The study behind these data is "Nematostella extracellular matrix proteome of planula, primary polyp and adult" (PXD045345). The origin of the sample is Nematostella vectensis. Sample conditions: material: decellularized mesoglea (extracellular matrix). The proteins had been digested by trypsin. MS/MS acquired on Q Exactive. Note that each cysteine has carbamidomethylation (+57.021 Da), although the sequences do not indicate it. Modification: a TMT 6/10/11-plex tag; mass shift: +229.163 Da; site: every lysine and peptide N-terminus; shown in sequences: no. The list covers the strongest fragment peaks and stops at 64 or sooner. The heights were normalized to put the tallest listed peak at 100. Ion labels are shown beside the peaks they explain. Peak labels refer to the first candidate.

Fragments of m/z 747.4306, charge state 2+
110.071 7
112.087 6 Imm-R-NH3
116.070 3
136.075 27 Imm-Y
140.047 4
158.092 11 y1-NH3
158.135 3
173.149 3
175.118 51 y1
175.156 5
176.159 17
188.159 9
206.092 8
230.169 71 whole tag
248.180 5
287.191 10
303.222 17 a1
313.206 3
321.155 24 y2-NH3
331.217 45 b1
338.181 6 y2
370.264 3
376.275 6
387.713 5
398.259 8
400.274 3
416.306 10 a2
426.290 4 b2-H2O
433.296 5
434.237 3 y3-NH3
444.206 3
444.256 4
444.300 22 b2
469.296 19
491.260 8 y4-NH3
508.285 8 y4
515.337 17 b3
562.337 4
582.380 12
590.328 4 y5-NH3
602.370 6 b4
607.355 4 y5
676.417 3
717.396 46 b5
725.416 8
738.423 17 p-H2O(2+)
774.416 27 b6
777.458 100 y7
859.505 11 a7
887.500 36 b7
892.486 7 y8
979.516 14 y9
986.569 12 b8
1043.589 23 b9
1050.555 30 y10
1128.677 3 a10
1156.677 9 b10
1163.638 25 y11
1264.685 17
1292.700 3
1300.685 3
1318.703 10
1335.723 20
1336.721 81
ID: TIASDGLVGLYR [weak, 50%]; TLASDGIVGLYR [weak, 50%]
The sequence fits with Ile and with Leu.
Precursor neutral mass: 1492.847 Da